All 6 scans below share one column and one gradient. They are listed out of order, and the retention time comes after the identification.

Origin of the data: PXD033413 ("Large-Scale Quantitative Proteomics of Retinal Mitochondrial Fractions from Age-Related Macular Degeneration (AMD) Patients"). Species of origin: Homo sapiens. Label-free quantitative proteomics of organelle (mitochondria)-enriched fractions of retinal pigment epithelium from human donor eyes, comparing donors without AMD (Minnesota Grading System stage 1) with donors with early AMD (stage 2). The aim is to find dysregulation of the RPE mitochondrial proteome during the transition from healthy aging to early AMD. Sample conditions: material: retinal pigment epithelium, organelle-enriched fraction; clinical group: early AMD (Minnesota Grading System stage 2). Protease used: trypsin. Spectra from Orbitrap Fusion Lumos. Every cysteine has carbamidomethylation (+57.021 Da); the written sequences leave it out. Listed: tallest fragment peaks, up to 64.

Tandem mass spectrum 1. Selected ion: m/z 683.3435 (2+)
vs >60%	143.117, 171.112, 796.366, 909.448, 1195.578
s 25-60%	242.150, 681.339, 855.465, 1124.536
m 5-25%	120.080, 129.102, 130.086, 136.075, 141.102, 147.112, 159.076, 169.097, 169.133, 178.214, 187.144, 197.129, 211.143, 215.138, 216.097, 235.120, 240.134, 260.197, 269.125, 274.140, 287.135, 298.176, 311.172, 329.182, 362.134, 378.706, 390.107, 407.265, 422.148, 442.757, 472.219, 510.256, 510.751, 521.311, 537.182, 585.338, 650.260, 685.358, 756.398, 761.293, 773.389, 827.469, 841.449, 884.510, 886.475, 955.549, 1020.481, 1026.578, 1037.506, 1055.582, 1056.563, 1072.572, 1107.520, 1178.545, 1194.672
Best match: AVASQLDCNFLK (confidence 99%)
Peak annotations:
a(2) 143.12
y(7) 909.45
b(2) 171.11
y(6) 796.37
y(10) 1195.58
y(9) 1124.54
y(5) 681.34
b(3) 242.15
y(8)-NH3 1020.48
y(8) 1037.51
y(1) 147.11
b(4)-H2O 311.17
int(SQ) 216.10
y(1)-H2O 129.10
y(2) 260.20
int(AS) 159.08
int(ASQ) 287.14
b(4) 329.18
y(3) 407.27
y(1)-NH3 130.09
b(7) 685.36
int(ASQ-H2O) 269.13
imm(F) 120.08
y(8)-H2O²⁺ 510.26
y(4) 521.31
y(10)-NH3 1178.55
int(CNF) 422.15
int(DCN) 390.11
y(9)-NH3 1107.52
Looks chimeric with: KREEAAAVPAAAPDDLALLK, 3+, precursor 683.71. Ions: b(7) 756.40, b(8) 855.47, y(8) 884.51, y(9) 955.55, y(10) 1026.58, y(12) 1194.67
Recorded at 69.9 min

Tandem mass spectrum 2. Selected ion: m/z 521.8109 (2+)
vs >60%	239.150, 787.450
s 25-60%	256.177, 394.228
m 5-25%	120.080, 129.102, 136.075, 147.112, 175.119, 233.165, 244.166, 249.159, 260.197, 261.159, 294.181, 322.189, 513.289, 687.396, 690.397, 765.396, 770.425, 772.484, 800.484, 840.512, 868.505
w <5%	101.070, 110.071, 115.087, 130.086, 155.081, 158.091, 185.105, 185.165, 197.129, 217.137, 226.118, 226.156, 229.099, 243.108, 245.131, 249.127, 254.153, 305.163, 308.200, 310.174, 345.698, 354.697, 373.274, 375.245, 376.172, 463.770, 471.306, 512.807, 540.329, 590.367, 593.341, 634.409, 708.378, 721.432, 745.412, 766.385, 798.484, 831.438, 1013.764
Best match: VRPPLASFR (confidence 99%)
Peak annotations:
y(7) 787.45
b(2)-NH3 239.15
b(2) 256.18
y(7)²⁺ 394.23
y(1) 175.12
imm(F) 120.08
b(8) 868.51
precursor-NH3²⁺ 513.29
y(7)-NH3 770.43
a(8) 840.51
y(6) 690.40
y(2) 322.19
y(2)-NH3 305.16
b(7) 721.43
precursor-H2O²⁺ 512.81
b(6) 634.41
y(1)-NH3 158.09
y(8)-NH3²⁺ 463.77
int(PPL) 308.20
y(5) 593.34
y(6)²⁺ 345.70
Recorded at 40.6 min

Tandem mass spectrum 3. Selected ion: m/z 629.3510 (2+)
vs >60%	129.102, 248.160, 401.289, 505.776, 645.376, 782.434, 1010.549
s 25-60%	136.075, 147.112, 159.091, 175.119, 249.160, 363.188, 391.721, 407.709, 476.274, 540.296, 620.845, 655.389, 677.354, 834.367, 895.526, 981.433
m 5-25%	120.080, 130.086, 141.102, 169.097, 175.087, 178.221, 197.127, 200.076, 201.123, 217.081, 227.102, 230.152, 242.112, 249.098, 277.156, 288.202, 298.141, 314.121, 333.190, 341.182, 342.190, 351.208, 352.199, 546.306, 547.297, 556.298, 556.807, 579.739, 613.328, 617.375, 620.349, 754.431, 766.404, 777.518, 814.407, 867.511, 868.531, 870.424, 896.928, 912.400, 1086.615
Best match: RFELVHIDTK (confidence 99%)
Peak annotations:
y(2) 248.16
b(8) 1010.55
b(8)²⁺ 505.78
b(5) 645.38
y(1)-H2O 129.10
b(6) 782.43
y(1) 147.11
y(3) 363.19
precursor-NH3²⁺ 620.85
b(6)²⁺ 391.72
y(4) 476.27
b(7) 895.53
precursor-H2O²⁺ 620.35
b(9)²⁺ 556.30
y(1)-NH3 130.09
b(9)-H2O²⁺ 547.30
y(2)-H2O 230.15
b(4) 546.31
imm(F) 120.08
y(5) 613.33
int(DT) 217.08
Recorded at 45.0 min

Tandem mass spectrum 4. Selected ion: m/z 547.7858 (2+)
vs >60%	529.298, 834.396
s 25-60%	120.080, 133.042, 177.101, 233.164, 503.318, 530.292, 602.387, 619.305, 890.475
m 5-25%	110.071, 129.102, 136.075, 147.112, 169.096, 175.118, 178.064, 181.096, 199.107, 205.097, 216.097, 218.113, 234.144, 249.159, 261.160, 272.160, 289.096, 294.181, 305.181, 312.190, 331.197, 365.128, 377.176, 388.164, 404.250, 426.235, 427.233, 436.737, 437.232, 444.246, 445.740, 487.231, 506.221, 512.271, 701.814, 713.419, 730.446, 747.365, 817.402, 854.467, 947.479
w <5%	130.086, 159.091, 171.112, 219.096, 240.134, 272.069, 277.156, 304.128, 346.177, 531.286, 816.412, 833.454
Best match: GFCQVVVASK (confidence 99%)
Peak annotations:
imm(F) 120.08
a(2) 177.10
y(8) 890.48
imm(C(cam)) 133.04
y(5) 503.32
y(6) 602.39
y(3) 305.18
y(7) 730.45
y(4) 404.25
y(1)-H2O 129.10
y(2) 234.14
y(1) 147.11
y(8)²⁺ 445.74
y(7)-NH3 713.42
int(CQV) 388.16
b(2) 205.10
y(8)-NH3²⁺ 437.23
b(3) 365.13
int(CQVV) 487.23
y(8)-H2O²⁺ 436.74
y(1)-NH3 130.09
Looks chimeric with: FLSQIESDR, 2+, precursor 547.78. Ions: y(1) 175.12, b(2) 261.16, y(3) 377.18, y(4) 506.22, y(5) 619.31, y(6) 747.37, y(7) 834.40, y(8) 947.48
Recorded at 43.0 min

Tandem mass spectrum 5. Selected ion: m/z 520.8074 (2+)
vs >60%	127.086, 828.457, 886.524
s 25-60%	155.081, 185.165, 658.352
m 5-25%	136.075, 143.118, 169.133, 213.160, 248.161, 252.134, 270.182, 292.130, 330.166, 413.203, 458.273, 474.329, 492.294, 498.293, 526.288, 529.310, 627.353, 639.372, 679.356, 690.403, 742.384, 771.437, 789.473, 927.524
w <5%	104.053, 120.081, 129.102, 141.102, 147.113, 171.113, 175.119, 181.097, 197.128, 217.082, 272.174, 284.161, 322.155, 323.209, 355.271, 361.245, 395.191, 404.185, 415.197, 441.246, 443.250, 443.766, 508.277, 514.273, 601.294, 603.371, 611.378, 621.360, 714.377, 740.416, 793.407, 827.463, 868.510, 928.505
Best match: LVGLEAPSVR (confidence 99%)
Peak annotations:
y(8) 828.46
a(2) 185.17
y(6) 658.35
y(5) 529.31
b(2) 213.16
b(3) 270.18
y(4) 458.27
y(7) 771.44
y(9) 927.52
y(1) 175.12
int(PSV) 284.16
y(4)-NH3 441.25
Recorded at 61.2 min

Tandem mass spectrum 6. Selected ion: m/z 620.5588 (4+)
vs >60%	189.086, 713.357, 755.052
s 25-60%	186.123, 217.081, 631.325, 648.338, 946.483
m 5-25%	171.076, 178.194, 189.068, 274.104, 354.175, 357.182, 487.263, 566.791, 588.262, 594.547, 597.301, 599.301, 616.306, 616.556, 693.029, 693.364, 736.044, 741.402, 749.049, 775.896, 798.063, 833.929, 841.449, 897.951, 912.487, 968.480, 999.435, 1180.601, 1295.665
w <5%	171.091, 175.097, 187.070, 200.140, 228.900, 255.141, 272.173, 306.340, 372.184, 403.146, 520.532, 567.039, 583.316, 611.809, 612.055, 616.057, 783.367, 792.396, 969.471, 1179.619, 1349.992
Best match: SEGEGKPQGEGKPASQAKPESQPR (confidence 99%)
Peak annotations:
y(22)³⁺ 755.05
y(6) 713.36
a(2) 189.09
y(12)²⁺ 648.34
b(2) 217.08
y(18)²⁺ 946.48
int(GK) 186.12
y(18)³⁺ 631.33
y(20)³⁺+i 693.36
int(PQGEGK) 597.30
y(6)²⁺ 357.18
y(20)³⁺ 693.03
y(16)²⁺ 833.93
b(3) 274.10
y(4) 487.26
y(7) 841.45
y(21)³⁺ 736.04
y(5) 616.31
y(11)-H2O 1180.60
y(12) 1295.67
y(8) 912.49
y(17)²⁺ 897.95
b(6) 588.26
b(10) 999.44
y(23)³⁺ 798.06
y(2) 272.17
int(PASQAK) 583.32
precursor-H2O⁴⁺ 616.06
int(EG) 187.07
b(4) 403.15
int(AK) 200.14
Recorded at 19.6 min